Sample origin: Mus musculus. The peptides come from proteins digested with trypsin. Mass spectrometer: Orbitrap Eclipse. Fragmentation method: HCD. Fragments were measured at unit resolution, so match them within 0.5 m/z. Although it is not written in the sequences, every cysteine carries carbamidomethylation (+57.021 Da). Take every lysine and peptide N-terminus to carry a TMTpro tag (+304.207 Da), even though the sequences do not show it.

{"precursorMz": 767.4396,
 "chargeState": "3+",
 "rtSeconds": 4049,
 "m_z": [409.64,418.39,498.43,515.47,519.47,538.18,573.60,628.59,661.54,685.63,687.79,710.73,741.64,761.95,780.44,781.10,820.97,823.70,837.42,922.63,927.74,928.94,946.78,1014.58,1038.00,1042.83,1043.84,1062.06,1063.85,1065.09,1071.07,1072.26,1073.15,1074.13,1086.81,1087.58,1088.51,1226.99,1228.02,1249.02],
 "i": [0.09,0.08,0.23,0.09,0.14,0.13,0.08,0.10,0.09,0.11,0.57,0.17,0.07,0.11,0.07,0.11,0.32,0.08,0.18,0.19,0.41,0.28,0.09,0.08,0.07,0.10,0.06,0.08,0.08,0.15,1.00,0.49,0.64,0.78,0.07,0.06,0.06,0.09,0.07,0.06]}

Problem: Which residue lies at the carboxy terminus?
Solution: Arginine, R.

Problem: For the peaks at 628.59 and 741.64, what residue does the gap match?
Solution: They sit 113.05 apart, and that matches leucine or isoleucine (L/I) (residue mass 113.08).

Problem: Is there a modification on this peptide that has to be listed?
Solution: No modification to report.

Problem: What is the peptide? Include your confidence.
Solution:
* IQDRQEAIDWLLGLAVR (confidence 99%)

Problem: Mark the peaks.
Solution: 409.64 b4(2+), 418.39 b1, 498.43 y5-NH3, 515.47 y5, 538.18 b6(2+), 573.60 b7(2+), 628.59 y6, 661.54 b3, 687.79 b9(2+), 741.64 y7, 780.44 b10(2+), 837.42 b11(2+), 927.74 y8, 1042.83 y9, 1043.84 y9 13C, 1063.85 b16(2+), 1226.99 y11, 1228.02 y11 13C

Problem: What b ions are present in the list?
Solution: b1, b3, b4, b6, b7, b9, b10, b11 and b16.

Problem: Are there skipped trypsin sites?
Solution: After R4; 1 in total.

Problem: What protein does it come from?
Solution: RNA transcription, translation and transport factor protein (RTRAF, Q9CQE8), residues 73 to 89.